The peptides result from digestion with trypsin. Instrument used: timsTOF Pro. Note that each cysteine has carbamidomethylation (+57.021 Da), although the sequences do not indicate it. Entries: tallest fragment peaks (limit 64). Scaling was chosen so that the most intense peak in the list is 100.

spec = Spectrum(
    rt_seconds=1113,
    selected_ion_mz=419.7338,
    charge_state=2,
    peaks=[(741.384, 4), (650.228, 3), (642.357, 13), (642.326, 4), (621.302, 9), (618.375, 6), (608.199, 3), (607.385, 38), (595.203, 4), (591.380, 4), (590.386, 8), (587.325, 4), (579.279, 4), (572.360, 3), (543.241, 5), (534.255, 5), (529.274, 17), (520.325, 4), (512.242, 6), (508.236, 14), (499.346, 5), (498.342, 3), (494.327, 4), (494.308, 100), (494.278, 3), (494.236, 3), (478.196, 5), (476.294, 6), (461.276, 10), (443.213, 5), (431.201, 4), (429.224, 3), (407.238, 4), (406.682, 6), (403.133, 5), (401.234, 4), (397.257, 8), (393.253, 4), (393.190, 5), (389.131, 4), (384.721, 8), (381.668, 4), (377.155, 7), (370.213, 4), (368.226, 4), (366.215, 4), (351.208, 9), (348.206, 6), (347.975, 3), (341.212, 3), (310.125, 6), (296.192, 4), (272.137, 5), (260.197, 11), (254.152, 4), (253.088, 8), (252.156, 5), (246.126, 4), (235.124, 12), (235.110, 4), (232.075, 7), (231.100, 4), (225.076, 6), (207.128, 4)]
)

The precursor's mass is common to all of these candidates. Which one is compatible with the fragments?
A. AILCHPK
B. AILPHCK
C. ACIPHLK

Candidate C: ACIPHLK.

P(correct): 95%
Peak assignments: 232.08 (b2); 260.20 (y2); 348.21 (int IPH); 397.26 (y3); 494.31 (y4); 508.24 (int CIPH); 579.28 (b5); 607.39 (y5)